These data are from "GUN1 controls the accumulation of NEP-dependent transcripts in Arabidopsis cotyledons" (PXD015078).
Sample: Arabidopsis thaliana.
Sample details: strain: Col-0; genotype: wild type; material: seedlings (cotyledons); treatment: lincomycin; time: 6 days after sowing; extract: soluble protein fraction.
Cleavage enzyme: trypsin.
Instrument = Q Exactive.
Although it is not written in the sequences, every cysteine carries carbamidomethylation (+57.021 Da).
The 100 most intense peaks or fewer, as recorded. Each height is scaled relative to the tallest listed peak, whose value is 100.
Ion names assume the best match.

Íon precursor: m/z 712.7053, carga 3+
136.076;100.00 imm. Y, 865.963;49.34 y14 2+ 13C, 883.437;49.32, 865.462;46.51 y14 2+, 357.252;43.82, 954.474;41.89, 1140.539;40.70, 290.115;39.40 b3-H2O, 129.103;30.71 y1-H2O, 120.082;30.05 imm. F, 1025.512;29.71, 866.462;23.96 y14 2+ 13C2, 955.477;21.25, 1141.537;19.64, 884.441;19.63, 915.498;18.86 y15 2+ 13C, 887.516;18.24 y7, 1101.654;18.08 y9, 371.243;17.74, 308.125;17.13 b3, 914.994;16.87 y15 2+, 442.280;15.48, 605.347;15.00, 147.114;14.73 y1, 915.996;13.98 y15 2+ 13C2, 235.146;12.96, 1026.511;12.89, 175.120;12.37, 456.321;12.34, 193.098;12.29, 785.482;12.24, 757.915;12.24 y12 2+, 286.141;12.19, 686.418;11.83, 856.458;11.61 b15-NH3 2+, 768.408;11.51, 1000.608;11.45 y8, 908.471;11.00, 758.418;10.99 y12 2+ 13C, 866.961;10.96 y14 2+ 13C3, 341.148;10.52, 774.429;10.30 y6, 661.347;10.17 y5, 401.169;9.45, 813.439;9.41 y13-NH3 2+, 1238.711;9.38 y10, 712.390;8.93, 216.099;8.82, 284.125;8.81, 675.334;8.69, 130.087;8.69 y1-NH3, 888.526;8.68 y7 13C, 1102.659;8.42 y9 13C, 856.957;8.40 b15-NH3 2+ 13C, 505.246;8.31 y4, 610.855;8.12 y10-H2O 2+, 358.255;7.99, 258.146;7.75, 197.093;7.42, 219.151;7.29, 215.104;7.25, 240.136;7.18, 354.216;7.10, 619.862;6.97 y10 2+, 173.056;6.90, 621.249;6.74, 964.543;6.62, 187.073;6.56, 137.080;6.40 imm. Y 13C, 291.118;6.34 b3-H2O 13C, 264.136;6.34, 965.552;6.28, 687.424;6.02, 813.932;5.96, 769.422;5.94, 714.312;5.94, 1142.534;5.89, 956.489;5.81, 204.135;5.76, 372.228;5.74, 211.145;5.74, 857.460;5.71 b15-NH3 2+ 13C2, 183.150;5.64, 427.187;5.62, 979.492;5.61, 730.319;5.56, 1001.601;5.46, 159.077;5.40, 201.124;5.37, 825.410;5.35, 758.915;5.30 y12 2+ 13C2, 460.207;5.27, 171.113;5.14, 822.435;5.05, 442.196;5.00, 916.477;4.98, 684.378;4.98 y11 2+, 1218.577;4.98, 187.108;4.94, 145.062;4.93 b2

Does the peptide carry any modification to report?
Negative.

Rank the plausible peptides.
GSYVSQFEHTILLRPTCK [0.99]